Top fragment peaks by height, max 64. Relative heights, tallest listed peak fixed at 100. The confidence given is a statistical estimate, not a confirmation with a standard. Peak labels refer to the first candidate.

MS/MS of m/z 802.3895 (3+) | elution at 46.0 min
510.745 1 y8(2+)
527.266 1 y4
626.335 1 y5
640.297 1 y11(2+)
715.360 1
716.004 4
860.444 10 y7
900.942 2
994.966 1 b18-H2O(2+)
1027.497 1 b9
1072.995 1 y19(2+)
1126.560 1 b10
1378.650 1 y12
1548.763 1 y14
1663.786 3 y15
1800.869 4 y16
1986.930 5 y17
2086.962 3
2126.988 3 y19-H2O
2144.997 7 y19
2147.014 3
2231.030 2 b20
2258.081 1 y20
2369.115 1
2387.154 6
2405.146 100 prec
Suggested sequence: FLGTWHDVAVASTC[+57.0215]PHVQSHR 99%
Mods: carbamidomethylation on C14
Monoisotopic mass: 2404.1495 Da
Bonds covered: 13 of 20
Protein: Protein AMBP (LOC116035099, A0A8C9X698)
Measured neutral mass: 2404.147 Da

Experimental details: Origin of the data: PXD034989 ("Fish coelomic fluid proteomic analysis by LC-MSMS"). Proteins were proteolysed with trypsin. Instrument for these spectra: timsTOF Pro.